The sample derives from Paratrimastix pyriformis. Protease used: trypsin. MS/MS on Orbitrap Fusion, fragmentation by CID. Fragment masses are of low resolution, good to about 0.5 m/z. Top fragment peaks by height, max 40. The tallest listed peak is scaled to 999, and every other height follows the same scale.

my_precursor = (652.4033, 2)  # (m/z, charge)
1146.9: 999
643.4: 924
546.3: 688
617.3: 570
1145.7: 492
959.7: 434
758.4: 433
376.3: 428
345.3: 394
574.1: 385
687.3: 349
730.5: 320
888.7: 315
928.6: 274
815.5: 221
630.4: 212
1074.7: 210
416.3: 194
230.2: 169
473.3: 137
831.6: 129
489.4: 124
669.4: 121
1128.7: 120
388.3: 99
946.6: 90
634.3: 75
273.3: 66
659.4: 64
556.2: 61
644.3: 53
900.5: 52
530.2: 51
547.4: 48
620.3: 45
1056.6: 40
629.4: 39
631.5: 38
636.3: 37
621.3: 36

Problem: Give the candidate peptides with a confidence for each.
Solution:
1) [TMT6plex]-DAGTLAGLK[TMT6plex] [99%]

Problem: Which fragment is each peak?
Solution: 345.3 is b(1); 376.3 is y(1); 388.3 is a(2); 416.3 is b(2); 473.3 is b(3); 489.4 is y(2); 546.3 is y(3); 547.4 is y(3) isotope; 556.2 is b(4)-H2O; 574.1 is b(4); 617.3 is y(4); 643.4 is prec-H2O^2+; 659.4 is a(5); 669.4 is b(5)-H2O; 687.3 is b(5); 730.5 is y(5); 758.4 is b(6); 815.5 is b(7); 831.6 is y(6); 888.7 is y(7); 900.5 is a(8); 928.6 is b(8); 959.7 is y(8)

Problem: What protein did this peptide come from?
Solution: Heat shock protein 70 (PAPYR_2959, A0ABQ8URM6), residues 193 to 201.

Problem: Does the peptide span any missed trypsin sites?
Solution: There are none.

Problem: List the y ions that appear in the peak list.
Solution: y1, y2, y3, y4, y5, y6, y7 and y8.